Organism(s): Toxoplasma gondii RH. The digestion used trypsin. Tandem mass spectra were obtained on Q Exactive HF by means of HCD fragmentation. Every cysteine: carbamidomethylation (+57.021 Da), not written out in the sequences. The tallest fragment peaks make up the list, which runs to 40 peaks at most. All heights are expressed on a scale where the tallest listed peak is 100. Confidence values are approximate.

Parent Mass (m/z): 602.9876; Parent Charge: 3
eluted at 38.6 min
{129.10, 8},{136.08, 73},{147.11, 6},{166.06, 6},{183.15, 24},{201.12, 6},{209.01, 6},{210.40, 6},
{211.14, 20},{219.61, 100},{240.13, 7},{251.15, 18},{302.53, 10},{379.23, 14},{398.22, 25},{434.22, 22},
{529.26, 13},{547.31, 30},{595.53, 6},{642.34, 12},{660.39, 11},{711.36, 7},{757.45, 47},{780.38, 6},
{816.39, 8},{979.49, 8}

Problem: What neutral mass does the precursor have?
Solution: Using (m/z − 1.00728) × 3, the mass is 1805.941 Da.

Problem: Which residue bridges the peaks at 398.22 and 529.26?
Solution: Observed 131.04, residue mass 131.04, matched to methionine (M).

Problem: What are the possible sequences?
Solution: IHFMLSSYAPIISAEK
Assignment confidence: 0.99

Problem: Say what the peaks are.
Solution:
y(1)	147.11
y(4)	434.22
y(5)	547.31
y(6)	660.39
y(7)	757.45
y(7)(2+)	379.23
b(2)	251.15
b(3)	398.22
b(4)	529.26
b(5)	642.34
b(7)	816.39
y(1)-H2O	129.10
b(6)-H2O	711.36
internal PI-CO	183.15
internal LS	201.12
internal PI	211.14
immonium Y	136.08

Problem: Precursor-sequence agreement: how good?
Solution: The calculated m/z comes out at 602.9868, for an error of +1.3 ppm.

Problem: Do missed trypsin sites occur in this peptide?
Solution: No missed sites.